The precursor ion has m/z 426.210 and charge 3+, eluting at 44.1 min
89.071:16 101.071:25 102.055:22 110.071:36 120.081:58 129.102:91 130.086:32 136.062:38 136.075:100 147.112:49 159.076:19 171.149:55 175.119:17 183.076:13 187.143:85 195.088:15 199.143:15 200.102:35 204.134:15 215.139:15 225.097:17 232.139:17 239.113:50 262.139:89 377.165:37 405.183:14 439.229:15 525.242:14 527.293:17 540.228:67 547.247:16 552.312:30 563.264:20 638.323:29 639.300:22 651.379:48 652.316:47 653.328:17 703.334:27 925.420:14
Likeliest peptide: ITHTGQVYDDK
Confidence: very strong, 99%
PTMs: none; Formula: C55H85N15O20; Monoisotopic mass: 1275.6095 Da; Bonds covered: 7 of 10; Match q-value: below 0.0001; Order not shown by the fragments: I1-T2, T4-Q6
Fragment matches: Imm-Y 136.075, y1-H2O 129.102, y2 262.139, a2 187.143, y4 540.228, internal TH 239.113, y1 147.112, y3 377.165, Imm-H 110.071, y1-NH3 130.086, b6 638.323, Imm-Q 101.071, y5 639.300, internal TG 159.076, b2 215.139, y8 925.420

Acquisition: The study's record names Macaca mulatta and Rattus norvegicus. Sample conditions: material: dorsolateral prefrontal cortex; time: 28.6 years of age; age group: aged; extract: heat-stable fraction, total lysate (unenriched). For digestion, trypsin was used. Instrument: Q Exactive.